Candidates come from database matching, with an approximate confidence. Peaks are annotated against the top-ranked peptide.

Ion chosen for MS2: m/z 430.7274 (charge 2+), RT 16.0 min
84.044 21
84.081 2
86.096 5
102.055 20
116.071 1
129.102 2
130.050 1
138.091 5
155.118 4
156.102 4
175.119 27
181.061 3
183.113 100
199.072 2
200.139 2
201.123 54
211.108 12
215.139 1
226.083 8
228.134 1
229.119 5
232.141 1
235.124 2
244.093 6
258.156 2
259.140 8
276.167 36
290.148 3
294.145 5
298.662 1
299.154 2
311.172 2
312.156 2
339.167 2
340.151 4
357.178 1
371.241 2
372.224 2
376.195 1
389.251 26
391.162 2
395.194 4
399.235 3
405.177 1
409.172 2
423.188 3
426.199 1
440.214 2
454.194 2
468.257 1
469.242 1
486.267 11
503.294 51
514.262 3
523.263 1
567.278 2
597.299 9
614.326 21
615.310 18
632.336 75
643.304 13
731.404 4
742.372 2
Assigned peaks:
| m/z | ion |
|---|---|
| 84.04 | immonium E-H2O |
| 86.10 | immonium L/I |
| 102.06 | a1 |
| 175.12 | y1 |
| 200.14 | NL-CO internal |
| 201.12 | a2 |
| 211.11 | b2-H2O |
| 215.14 | LT internal |
| 226.08 | EN-H2O internal |
| 228.13 | NL internal |
| 229.12 | b2 |
| 244.09 | EN internal |
| 258.16 | y2-H2O |
| 259.14 | y2-NH3 |
| 276.17 | y2 |
| 339.17 | ENL-H2O internal |
| 340.15 | b3-H2O |
| 357.18 | ENL internal |
| 371.24 | y3-H2O |
| 372.22 | y3-NH3 |
| 389.25 | y3 |
| 454.19 | b4-H2O |
| 486.27 | y4-NH3 |
| 503.29 | y4 |
| 567.28 | b5-H2O |
| 614.33 | y5-H2O |
| 615.31 | y5-NH3 |
| 632.34 | y5 |
| 731.40 | y6 |
Call: EVENLTR, 99%
Modified residues: none; Elemental formula: C35H61N11O14; Calculated mass: 859.4399 Da; Intensity explained: 69%; Backbone bonds with an ion: 6 of 6; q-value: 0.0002; Source protein: Protein TRIGALACTOSYLDIACYLGLYCEROL 2 (KIW84_055277, A0A9D4WXR6); Protein's organism: Pisum sativum; Precursor neutral mass: 859.440 Da; Residues the ladder does not order: none

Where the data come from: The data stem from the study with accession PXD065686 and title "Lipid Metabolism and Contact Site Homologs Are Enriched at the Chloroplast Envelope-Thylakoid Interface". The sample under study is from Lathyrus oleraceus. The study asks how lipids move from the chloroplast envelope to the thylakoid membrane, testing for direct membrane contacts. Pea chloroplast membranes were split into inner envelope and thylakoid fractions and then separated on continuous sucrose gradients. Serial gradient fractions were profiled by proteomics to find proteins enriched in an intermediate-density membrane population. Sample conditions: material: chloroplast membrane fraction; extract: sucrose gradient membrane fraction, in-gel tryptic digest. The proteins were cleaved with trypsin. The instrument used was Orbitrap Eclipse.